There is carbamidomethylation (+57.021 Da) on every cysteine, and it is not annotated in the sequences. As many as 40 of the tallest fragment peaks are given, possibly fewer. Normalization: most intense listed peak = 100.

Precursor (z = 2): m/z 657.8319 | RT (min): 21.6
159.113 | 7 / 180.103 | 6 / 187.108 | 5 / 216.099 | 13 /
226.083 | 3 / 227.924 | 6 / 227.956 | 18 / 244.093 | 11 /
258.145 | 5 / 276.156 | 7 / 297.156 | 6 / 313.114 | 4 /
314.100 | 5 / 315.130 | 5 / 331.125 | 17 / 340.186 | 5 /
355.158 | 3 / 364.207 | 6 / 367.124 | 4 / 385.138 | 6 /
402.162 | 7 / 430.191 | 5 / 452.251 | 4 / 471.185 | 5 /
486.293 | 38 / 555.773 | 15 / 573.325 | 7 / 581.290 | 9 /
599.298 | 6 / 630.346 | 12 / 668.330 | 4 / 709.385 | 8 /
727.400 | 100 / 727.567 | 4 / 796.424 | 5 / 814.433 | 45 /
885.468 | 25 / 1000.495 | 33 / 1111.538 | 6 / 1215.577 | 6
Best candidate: VSQDASPGSPLEK
Conf.: 0.99
Also possible: -
Modified residues: none; Monoisotopic mass: 1313.6463 Da; Precursor error: +2.2 ppm; Matched intensity: 87%; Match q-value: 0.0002; Source protein: Hydroxymethylglutaryl-CoA synthase (HMGCS2, G5BV18); Precursor neutral mass: 1313.649 Da
Assignments: y2 = 276.156, y4 = 486.293, y5 = 573.325, y6 = 630.346, y7 = 727.400, y7++ = 364.207, y8 = 814.433, y9 = 885.468, y10 = 1000.495, y12 = 1215.577, b2 = 187.108, b4 = 430.191, y2-H2O = 258.145, y7-H2O = 709.385, y8-H2O = 796.424, y11-NH3 = 1111.538, y11-H2O++ = 555.773, y12-H2O++ = 599.298, b3-H2O = 297.156, a2 = 159.113, internal SQ = 216.099, internal QD = 244.093, internal SQD-H2O = 313.114, internal QDA = 315.130, internal SQD = 331.125, internal PLE = 340.186, internal SQDA = 402.162, internal PGSPL = 452.251, internal PGSPLE = 581.290

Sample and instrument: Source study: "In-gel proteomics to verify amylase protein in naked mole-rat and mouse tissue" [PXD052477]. The study covers Mus musculus and Heterocephalus glaber. Sample conditions: extract: in-gel tryptic digest. Proteins were digested with trypsin. The spectra come from Orbitrap Exploris 480, and fragmentation was by HCD.